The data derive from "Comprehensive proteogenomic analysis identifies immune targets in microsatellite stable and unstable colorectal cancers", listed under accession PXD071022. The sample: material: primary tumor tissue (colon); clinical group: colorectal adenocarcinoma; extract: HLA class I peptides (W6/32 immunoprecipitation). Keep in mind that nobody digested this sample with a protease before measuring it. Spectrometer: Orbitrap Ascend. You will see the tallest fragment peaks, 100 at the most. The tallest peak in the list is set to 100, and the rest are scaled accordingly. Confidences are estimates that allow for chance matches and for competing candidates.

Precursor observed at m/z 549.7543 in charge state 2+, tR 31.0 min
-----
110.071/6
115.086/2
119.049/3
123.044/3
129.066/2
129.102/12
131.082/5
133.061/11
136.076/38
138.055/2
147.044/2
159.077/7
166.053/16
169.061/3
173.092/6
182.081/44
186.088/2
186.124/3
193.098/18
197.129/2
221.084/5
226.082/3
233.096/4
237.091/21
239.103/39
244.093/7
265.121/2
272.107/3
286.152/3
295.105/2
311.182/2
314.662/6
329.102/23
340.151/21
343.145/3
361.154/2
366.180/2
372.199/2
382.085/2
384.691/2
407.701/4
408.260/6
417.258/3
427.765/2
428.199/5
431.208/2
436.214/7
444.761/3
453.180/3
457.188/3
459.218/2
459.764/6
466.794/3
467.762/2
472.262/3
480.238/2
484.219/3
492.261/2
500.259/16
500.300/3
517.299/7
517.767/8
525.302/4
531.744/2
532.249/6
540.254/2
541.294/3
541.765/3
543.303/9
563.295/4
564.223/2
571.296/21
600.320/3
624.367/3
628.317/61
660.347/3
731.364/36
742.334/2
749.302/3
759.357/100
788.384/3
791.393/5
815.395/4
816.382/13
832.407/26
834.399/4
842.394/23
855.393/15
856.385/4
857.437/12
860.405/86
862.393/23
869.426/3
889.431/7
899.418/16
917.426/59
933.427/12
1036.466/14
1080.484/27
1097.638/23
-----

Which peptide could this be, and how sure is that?
RGASQAGMTGY, very high

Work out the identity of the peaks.
182.081: y1, 239.103: y2, 340.151: y3, 372.199: b4, 500.259: b5, 571.296: b6, 286.152: b6(2+), 628.317: b7, 314.662: b7(2+), 759.357: b8, 860.405: b9, 917.426: b10, 459.218: b10(2+), 453.180: y4-H2O, 742.334: b8-NH3, 842.394: b9-H2O, 899.418: b10-H2O, 472.262: a5, 543.303: a6, 600.320: a7, 731.364: a8, 832.407: a9, 889.431: a10, 129.066: internal-GA, 131.082: internal-AS-CO, 159.077: internal-AS, 233.096: internal-MT, 361.154: internal-AGMT, 136.076: Imm-Y

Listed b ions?
b4, b5, b6, b7, b8, b9 and b10.

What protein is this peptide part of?
Transgelin-2 (TAGLN2, P37802), residues 182 to 192 (other genes whose proteins hold it: 1).

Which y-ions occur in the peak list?
y1, y2 and y3.